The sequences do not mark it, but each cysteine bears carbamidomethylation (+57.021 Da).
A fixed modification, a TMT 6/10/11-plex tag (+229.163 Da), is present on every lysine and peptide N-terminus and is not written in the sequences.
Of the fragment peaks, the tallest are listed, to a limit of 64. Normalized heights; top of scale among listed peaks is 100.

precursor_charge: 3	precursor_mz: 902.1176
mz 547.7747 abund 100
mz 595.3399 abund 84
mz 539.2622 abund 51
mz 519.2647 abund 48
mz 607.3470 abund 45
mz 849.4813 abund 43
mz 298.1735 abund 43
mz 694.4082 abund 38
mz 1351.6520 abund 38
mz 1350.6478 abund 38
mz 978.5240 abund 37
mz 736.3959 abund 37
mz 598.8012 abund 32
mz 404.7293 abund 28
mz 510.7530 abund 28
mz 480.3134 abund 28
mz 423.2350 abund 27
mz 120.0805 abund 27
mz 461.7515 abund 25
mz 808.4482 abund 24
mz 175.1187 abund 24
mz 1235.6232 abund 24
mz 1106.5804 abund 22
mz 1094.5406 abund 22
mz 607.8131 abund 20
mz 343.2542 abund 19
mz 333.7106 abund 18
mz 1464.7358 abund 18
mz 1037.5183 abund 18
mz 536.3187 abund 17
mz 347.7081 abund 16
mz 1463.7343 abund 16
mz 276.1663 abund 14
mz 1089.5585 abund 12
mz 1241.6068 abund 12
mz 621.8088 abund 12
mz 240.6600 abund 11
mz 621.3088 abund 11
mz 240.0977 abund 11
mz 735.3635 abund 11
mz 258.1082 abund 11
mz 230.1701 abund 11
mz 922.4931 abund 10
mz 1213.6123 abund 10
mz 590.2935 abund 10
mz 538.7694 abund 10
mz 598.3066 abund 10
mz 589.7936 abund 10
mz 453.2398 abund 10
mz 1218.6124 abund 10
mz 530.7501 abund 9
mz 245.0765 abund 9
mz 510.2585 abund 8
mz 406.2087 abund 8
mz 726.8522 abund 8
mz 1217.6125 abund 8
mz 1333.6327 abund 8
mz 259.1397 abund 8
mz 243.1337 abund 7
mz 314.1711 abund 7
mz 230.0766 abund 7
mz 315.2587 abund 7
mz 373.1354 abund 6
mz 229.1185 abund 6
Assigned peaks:
120.0805,immonium F
175.1187,y1
229.1185,int(LD)
230.0766,int(ND)
230.1701,cleaved tag
240.0977,int(EQ-H2O)
240.6600,b2^2+
243.1337,int(EL)
245.0765,int(DE)
258.1082,int(EQ)
259.1397,y2-NH3
276.1663,y2
298.1735,b3^2+
314.1711,int(LEA)
315.2587,a1
343.2542,b1
347.7081,b4^2+
373.1354,int(DEQ)
404.7293,b5^2+
406.2087,y3-NH3
423.2350,y3
453.2398,b6-NH3^2+
461.7515,b6^2+
480.3134,b2
510.2585,b7-H2O^2+
510.7530,b7-NH3^2+
519.2647,b7^2+
536.3187,y4
538.7694,b8-H2O^2+
539.2622,b8-NH3^2+
547.7747,b8^2+
595.3399,b3
621.3088,b9^2+
621.8088,b9^2+ iso1
694.4082,b4
726.8522,b11-NH3^2+
735.3635,b11^2+
736.3959,y6
808.4482,b5
849.4813,y7
922.4931,b6
978.5240,y8
1037.5183,b7
1089.5585,y9-NH3
1094.5406,b8
1106.5804,y9
1213.6123,a9
1217.6125,y10-H2O
1218.6124,y10-H2O iso1
1235.6232,y10
1241.6068,b9
1333.6327,y11-NH3
1350.6478,y11
1351.6520,y11 iso1
1463.7343,y12
1464.7358,y12 iso1
Candidate: LHDVNNDGFLDEQELEALFTR (confident, 99%)
Modified residues: only the fixed ones | Mass error: -1.2 ppm | Matched intensity: 89% | Bond coverage: 19 of 20 | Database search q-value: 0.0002 | Protein match: Nucleobindin-2 (Nucb2, P81117) | Protein positions: 252-272 | Measured neutral mass: 2703.331 Da | Order not fixed by the main ion series: E16-A17

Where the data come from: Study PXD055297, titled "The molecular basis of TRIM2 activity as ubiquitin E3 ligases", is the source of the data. Species in the dataset: Homo sapiens and Mus musculus. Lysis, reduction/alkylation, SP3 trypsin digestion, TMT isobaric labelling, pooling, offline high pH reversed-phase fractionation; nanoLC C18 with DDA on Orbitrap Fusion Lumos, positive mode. Enzyme used for proteolysis: trypsin. Fragmentation | HCD.